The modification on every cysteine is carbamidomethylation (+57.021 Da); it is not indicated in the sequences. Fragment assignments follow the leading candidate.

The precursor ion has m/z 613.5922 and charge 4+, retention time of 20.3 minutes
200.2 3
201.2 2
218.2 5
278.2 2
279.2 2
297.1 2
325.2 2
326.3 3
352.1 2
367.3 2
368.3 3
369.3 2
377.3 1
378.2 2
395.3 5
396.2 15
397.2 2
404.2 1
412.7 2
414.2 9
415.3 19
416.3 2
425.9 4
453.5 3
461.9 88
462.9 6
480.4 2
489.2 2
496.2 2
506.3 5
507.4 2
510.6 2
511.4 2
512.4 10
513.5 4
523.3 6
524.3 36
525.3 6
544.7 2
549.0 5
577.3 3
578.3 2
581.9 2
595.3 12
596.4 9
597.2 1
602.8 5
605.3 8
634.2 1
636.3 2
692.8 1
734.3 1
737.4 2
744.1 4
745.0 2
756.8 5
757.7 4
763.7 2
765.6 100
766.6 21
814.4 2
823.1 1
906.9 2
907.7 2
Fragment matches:
737.4 y6
765.6 y13(2+)
461.9 b8(2+)
Top hit: VIRRNPADPQRIPSNPSHRIQ
Probability: 98%
Formula: C104H175N39O30
Calculated monoisotopic mass: 2450.3367 Da
Mass error: +1.2 ppm
Explained intensity: 40%
Cleavages seen: 2 of 20
Specificity: one end was not made by the enzyme
Residues whose order the peaks leave open: V1-D8, P9-N15, P16-Q21

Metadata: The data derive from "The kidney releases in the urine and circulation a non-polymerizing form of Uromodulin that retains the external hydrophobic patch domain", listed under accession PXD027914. The sample analysed here came from Homo sapiens. Conditions of this sample: method: Orbitrap Fusion Lumos, chymotrypsin digest, CID. Proteins were subjected to digestion with chymotrypsin. The method of fragmentation was CID. Low-resolution MS/MS; allow 0.5 m/z on fragment masses.